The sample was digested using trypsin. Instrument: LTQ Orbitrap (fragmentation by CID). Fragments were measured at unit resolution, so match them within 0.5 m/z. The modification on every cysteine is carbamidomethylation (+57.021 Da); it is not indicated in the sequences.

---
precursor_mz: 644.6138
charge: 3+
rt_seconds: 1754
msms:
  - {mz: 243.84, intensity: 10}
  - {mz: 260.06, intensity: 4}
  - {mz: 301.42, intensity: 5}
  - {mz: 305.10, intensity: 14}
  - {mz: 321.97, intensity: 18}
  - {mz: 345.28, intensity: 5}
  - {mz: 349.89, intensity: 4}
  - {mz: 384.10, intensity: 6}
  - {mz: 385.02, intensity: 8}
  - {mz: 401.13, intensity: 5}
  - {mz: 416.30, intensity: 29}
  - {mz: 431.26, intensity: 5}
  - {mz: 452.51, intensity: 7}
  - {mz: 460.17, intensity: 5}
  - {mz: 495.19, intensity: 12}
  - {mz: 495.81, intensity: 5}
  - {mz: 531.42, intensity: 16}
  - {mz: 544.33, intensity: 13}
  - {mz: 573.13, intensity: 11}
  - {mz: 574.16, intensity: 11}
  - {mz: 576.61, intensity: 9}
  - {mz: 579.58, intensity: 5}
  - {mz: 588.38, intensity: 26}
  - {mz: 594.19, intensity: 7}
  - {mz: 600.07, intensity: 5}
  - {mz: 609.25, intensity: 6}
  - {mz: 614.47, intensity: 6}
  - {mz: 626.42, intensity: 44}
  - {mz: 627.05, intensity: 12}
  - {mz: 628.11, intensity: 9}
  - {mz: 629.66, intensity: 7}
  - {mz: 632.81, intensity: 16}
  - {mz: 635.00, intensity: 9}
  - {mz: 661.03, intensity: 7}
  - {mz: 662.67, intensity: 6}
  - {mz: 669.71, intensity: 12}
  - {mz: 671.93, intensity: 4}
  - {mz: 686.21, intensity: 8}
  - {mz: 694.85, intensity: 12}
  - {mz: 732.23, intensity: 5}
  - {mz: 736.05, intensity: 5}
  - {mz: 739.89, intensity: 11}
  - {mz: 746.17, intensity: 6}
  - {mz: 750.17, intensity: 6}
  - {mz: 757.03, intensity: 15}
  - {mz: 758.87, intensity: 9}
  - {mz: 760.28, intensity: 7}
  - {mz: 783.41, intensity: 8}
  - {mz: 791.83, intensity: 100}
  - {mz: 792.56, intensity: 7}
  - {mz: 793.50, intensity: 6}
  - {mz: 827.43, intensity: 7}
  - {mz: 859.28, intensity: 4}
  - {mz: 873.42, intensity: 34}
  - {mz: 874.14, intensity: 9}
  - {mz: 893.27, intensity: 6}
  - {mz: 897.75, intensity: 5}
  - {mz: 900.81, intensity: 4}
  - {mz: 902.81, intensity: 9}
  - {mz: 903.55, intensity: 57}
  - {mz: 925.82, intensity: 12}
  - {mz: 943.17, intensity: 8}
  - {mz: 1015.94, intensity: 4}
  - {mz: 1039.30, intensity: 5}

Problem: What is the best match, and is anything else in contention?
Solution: WYDEYWKDSDQPGSR
Match confidence: 0.99

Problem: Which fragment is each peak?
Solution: 416.30 y4; 544.33 y5; 431.26 y8^2; 495.19 y9^2; 588.38 y10^2; 669.71 y11^2; 791.83 y13^2; 873.42 y14^2; 594.19 b4; 694.85 b10^2; 758.87 b11^2

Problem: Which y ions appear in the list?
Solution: y4, y5, y8, y9, y10, y11, y13 and y14.

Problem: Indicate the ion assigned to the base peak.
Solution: Assignment for m/z 791.83: y13^2, i.e. the last 13 residues (DEYWKDSDQPGSR), charge 2+.